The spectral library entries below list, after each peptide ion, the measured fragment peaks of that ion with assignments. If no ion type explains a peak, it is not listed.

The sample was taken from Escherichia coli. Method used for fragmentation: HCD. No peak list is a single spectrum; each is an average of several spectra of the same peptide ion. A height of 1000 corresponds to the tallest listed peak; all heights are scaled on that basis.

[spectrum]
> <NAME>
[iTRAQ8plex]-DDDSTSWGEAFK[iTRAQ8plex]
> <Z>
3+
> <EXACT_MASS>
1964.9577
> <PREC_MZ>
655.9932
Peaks
102.056,192 (imm E)
159.093,1000 (imm W)
305.211,283 (intact tag)
420.236,131 (b1)
451.318,689 (y1)
535.266,104 (b2)
598.387,188 (y2)
650.298,179 (b3)
669.430,110 (y3)
855.497,88 (y5)
907.392,181 (b6-H2O)
925.419,101 (b6)
P(correct): 99%

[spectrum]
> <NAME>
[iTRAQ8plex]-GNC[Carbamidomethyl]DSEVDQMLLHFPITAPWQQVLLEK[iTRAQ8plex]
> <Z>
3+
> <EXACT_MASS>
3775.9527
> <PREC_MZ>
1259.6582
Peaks
101.072,75 (imm Q)
104.054,70 (imm M)
110.073,1000 (imm H)
159.093,44 (imm W)
223.157,47 (internal LH-CO)
244.095,77 (internal DQ)
251.153,46 (internal LH)
256.146,52 (internal PW-CO)
257.143,80 (internal HF-CO)
284.142,76 (internal PW)
285.137,94 (internal HF)
305.212,123 (intact tag)
343.164,51 (internal VDQ)
362.234,76 (b1)
398.221,32 (internal LHF)
412.200,91 (internal PWQ)
451.320,255 (y1)
476.276,61 (b2)
540.259,78 (internal PWQQ)
580.364,106 (y2)
639.332,82 (internal PWQQV)
693.449,126 (y3)
751.338,143 (b4)
806.535,117 (y4)
902.424,165 (b13 2+)
905.606,44 (y5)
967.415,188 (b6)
975.960,96 (b14 2+)
1066.481,112 (b7)
1123.049,32 (b17-NH3 2+)
1181.516,172 (b8)
1309.568,140 (b9)
1440.614,116 (b10)
1444.860,130 (y9)
1553.693,149 (b11)
1666.790,188 (b12)
1827.087,124 (y13)
P(correct): 99%

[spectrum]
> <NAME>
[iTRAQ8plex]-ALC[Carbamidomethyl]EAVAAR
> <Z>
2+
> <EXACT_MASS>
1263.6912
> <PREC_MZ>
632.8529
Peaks
102.056,163 (imm E)
133.044,152 (imm C(cam))
158.093,252 (y1-NH3)
175.120,1000 (y1)
305.210,385 (intact tag)
376.248,766 (b1)
487.302,290 (y5)
489.335,164 (b2)
616.351,196 (y6)
776.374,265 (y7)
778.399,185 (b4)
849.442,212 (b5)
889.460,369 (y8)
P(correct): 99%

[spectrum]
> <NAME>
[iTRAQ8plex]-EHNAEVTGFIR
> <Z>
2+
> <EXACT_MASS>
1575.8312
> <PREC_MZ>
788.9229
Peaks
110.072,437 (imm H)
158.093,111 (y1-NH3)
175.120,886 (y1)
271.178,145 (y2-NH3)
305.210,256 (intact tag)
406.259,204 (a1)
434.254,1000 (b1)
443.222,185 (b5 2+)
492.293,91 (y4)
543.321,103 (a2)
562.786,89 (b8-H2O 2+)
571.313,236 (b2)
572.301,160 (y10 2+)
685.357,157 (b3)
692.412,213 (y6)
779.919,156 (p-H2O 2+)
780.415,200 (p-NH3 2+)
821.454,129 (y7)
885.437,162 (b5)
892.490,231 (y8)
1006.530,406 (y9)
1126.570,68 (y10-NH3)
1143.592,777 (y10)
P(correct): 99%

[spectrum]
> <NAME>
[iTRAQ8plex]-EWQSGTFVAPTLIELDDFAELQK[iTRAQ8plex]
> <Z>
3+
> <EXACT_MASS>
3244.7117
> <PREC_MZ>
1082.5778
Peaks
141.103,85 (internal AP-CO)
169.098,62 (internal AP)
171.114,180 (internal VA)
181.098,577 (internal PT-H2O)
199.109,267 (internal PT)
199.182,75 (internal LI-CO)
201.088,62 (internal AE)
215.140,108 (internal TL)
227.177,74 (internal LI)
243.135,126 (internal IE)
252.135,228 (internal APT-H2O)
270.146,122 (internal APT)
294.183,332 (internal PTL-H2O)
305.211,128 (intact tag)
312.193,305 (internal PTL)
356.219,66 (internal LIE)
383.232,67 (internal APTL)
425.279,138 (internal PTLI)
434.254,359 (b1)
451.318,659 (y1)
554.322,170 (internal PTLIE)
561.364,86 (y2-H2O)
562.354,207 (y2-NH3)
579.377,309 (y2)
620.330,329 (b2)
692.462,335 (y3)
748.395,264 (b3)
821.506,270 (y4)
835.427,110 (b4)
975.486,198 (b6-H2O)
993.497,318 (b6)
1039.611,129 (y6)
1112.577,88 (a7)
1122.561,120 (b7-H2O)
1140.567,502 (b7)
1154.640,118 (y7)
1211.644,62 (a8)
1239.636,683 (b8)
1269.668,211 (y8)
1310.673,1000 (b9)
1382.753,105 (y9)
1511.795,125 (y10)
P(correct): 99%

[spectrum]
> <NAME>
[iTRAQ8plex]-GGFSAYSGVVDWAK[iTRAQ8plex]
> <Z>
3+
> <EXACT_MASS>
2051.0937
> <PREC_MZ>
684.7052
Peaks
136.077,1000 (imm Y)
159.093,659 (imm W)
305.211,252 (intact tag)
451.319,690 (y1)
522.355,367 (y2)
653.356,162 (b4)
708.438,162 (y3)
724.398,344 (b5)
823.467,153 (y4)
887.461,92 (b6)
1031.513,253 (b8)
1130.595,126 (b9)
P(correct): 99%